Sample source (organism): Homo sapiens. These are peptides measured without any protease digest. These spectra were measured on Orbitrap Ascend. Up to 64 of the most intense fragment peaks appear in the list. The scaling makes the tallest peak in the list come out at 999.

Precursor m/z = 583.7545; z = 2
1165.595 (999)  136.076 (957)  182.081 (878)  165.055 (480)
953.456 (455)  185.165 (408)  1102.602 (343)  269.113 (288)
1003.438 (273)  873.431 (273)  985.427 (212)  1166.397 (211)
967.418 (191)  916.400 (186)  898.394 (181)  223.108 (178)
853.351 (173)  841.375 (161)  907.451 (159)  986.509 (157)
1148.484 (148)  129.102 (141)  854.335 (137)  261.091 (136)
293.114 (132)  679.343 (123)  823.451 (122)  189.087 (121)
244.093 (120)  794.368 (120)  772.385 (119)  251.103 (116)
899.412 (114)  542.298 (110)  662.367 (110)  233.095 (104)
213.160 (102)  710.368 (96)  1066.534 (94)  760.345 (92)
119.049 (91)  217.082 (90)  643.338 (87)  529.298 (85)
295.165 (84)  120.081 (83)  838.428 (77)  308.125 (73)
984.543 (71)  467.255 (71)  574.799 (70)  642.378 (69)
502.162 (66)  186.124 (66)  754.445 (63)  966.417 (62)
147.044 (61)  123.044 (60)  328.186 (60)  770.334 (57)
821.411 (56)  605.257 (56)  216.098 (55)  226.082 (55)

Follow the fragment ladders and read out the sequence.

For precursor m/z 583.7545 and charge 2+: neutral mass 1165.494 Da.

y series (read from the C-terminus; start 19.018, water plus a proton):
y1 182.081: +163.063 = Y
y2 269.113: +87.032 = S
y(n) 916.400: +647.287 = a gap (residues unknown)
y(n) 1003.438: +87.038 = S
MH+ minus the last y ion: 163.06 = Y

b ladder, starting at 1.007 for a proton, read from the N-terminus:
b2 251.103: +250.096 = perhaps C + F, or S + Y (order unknown)
b(n) 770.334: +519.231 = a gap (residues unknown)
b(n) 841.375: +71.041 = A
b(n) 898.394: +57.019 = G
b(n) 985.427: +87.033 = S
(MH+ - H2O) less the final b ion: 163.06 = Y

So far the sequence reads YS(519.231 Da)AGSY, with masses in place of the unread parts.

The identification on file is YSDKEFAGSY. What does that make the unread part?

- DKEF: calculated 519.233, observed 519.231
The peptide's calculated mass is 1165.493 Da.

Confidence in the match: very strong
Matched peaks: 120.081 immonium F, 136.076 immonium Y, 182.081 y1, 216.098 internal AGS, 223.108 a2, 233.095 b2-18, 251.103 b2, 269.113 y2, 308.125 y3-18, 605.257 b5-18, 770.334 b6, 841.375 b7, 898.394 b8, 916.400 y8, 967.418 b9-18, 985.427 b9, 1003.438 y9
Likely co-fragmented peptide: VLDQGKITEY, 2+, precursor 583.31. Ions: 213.160 b2, 328.186 b3, 710.368 y6, 754.445 b7, 838.428 y7, 953.456 y8, 984.543 b9